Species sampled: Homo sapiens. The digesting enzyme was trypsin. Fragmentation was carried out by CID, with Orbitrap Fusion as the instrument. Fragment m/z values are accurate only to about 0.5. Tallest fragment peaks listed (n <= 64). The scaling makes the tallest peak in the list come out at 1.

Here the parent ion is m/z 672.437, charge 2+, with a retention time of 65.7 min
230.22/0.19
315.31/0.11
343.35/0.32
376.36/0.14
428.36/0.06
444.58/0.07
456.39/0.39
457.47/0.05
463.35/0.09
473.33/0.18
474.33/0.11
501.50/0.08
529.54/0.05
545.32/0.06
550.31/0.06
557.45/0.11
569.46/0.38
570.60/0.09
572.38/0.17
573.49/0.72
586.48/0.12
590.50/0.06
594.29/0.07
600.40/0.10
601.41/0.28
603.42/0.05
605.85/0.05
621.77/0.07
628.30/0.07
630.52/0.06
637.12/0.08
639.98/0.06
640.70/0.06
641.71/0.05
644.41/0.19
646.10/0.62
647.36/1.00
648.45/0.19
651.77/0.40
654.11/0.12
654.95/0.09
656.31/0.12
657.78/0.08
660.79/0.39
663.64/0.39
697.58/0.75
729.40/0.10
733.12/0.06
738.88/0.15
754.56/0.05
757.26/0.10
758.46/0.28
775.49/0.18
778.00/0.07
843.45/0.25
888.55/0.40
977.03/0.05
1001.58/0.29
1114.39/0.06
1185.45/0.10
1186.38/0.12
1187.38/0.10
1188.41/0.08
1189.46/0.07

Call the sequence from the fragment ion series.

The precursor at m/z 672.437 with charge 2+ has a neutral mass of 1342.859 Da.

y ions: C-terminus first, starting mass water plus a proton (19.018):
y1 376.36: +357.34 = K(+229.16)
y2 463.35: +86.99 = S
y3 550.31: +86.96 = S
y4 647.36: +97.05 = P
y5 775.49: +128.13 = Q
y6 888.55: +113.06 = L/I
y7 1001.58: +113.03 = L/I
From the last y ion up to MH+: 342.29 = L/I with the terminal +229.16

In the b series, reading runs from the N-terminus and begins at a proton (1.007):
b1 343.35: +342.34 = L/I with the terminal +229.16
b2 456.39: +113.04 = L/I
b3 569.46: +113.07 = L/I
b4 697.58: +128.12 = Q

(tmt)-LILQPSSK(tmt) is the matched peptide, and its calculated mass is 1342.859 Da. The steps do not tell L from I, so the letters chosen there are not shown by the ladders.

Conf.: 0.99
Fragment ions: 647.36 y4; 697.58 b4; 888.55 y6; 456.39 b2; 663.64 precursor-H2O 2+; 569.46 b3; 343.35 b1; 1001.58 y7; 758.46 y5-NH3; 648.45 y4 isotope; 775.49 y5; 376.36 y1; 315.31 a1; 570.60 b3 isotope; 463.35 y2; 501.50 y7 2+; 428.36 a2; 630.52 y4-NH3; 550.31 y3; 457.47 b2 isotope